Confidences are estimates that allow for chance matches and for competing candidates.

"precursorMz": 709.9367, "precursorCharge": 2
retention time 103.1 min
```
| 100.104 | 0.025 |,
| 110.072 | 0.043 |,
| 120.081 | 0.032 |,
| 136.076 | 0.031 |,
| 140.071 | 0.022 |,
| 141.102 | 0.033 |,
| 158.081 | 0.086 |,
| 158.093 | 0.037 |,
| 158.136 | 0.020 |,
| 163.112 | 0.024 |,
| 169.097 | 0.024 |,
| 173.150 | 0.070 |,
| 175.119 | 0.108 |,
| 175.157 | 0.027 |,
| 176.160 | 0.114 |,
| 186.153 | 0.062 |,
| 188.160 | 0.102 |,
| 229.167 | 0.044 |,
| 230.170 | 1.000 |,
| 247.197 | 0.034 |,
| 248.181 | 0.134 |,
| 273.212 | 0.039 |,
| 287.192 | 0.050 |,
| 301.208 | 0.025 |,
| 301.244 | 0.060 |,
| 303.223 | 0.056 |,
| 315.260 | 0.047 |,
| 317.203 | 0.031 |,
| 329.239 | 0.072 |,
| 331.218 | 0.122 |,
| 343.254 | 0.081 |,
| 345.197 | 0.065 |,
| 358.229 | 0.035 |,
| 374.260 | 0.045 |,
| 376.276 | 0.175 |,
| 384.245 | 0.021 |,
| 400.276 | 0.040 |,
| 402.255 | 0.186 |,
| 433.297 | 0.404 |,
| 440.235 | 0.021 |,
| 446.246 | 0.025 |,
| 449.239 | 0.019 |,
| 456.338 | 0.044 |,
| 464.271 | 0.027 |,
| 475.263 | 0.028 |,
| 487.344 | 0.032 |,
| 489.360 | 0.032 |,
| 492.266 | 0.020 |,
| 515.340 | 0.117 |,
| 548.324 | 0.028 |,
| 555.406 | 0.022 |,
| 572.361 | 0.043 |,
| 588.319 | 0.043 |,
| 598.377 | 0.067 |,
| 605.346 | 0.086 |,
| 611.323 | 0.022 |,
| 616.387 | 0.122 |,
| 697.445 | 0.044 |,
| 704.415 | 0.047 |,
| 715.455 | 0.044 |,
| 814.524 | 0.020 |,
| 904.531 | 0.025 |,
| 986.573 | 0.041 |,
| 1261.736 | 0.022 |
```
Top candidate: [TMT6plex]-TALTVVGDGK[TMT6plex] (0.99)
Intensity explained: 58%
Bonds covered: 9 of 9
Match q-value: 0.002
Measured neutral mass: 1417.859 Da
Order not shown by the fragments: none
Assignments:
m/z 230.17: tag ion
m/z 433.30: y2
m/z 402.26: b2
m/z 376.28: y1
m/z 616.39: b4
m/z 331.22: b1
m/z 515.34: b3
m/z 605.35: y4
m/z 598.38: b4-H2O
m/z 303.22: a1
m/z 704.42: y5
m/z 374.26: a2
m/z 715.46: b5
m/z 697.45: b5-H2O
m/z 588.32: y4-NH3
m/z 986.57: b8
m/z 487.34: a3
m/z 548.32: y3
m/z 904.53: y7
m/z 384.25: b2-H2O
m/z 814.52: b6

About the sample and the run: Digestion protease: trypsin. The mass spectrometer used was Q Exactive HF, with HCD as the fragmentation method.